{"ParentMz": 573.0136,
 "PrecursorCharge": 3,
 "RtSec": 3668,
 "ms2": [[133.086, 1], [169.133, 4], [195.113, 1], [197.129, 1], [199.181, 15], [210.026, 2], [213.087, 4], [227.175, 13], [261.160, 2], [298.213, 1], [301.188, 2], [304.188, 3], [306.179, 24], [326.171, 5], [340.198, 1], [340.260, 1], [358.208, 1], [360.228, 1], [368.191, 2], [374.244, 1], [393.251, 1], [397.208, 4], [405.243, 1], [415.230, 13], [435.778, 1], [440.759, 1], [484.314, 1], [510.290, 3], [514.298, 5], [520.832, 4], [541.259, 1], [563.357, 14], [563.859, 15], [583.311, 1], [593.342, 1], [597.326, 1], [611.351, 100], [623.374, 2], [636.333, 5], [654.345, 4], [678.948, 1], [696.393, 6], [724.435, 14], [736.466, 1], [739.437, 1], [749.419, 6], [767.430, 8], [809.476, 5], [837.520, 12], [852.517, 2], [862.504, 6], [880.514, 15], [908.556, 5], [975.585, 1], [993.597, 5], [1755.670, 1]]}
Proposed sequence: ILLGSPDLALIPVGGGPK, probability 99%
Modified residues: none
Formula: C80H137N19O22
Calculated mass: 1716.0186 Da
Matched intensity: 81%
Cleavages seen: 12 of 17
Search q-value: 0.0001
Protein match: Slr2005 protein (slr2005, P73222)
Protein positions: 161-178
Precursor neutral mass: 1716.019 Da
Fragment annotation: 169.133: internal PV-28; 197.129: internal PV; 199.181: a2; 213.087: internal PD; 227.175: b2; 298.213: internal LAL; 301.188: y3; 306.179: y7(2+); 326.171: internal PDL; 340.198: y4-18; 340.260: b3; 358.208: y4; 368.191: internal PVGGG; 397.208: internal PDLA; 415.230: y5; 484.314: b5; 510.290: internal PDLAL; 514.298: y6; 563.357: b6-18; 611.351: y7; 623.374: internal PDLALI; 696.393: b7; 724.435: y8; 809.476: b8; 837.520: y9; 852.517: a9; 862.504: b9-18; 880.514: b9; 908.556: y10; 975.585: b10-18; 993.597: b10

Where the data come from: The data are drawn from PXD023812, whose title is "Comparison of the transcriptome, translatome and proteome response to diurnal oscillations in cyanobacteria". organism=Synechocystis sp. PCC 6803 substr. GT-I. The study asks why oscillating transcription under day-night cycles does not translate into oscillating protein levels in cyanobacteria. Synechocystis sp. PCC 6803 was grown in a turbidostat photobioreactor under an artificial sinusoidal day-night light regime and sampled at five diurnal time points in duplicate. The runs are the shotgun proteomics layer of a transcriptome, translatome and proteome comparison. The peptides result from digestion with trypsin. MS instrument: Q Exactive HF | fragmentation: HCD.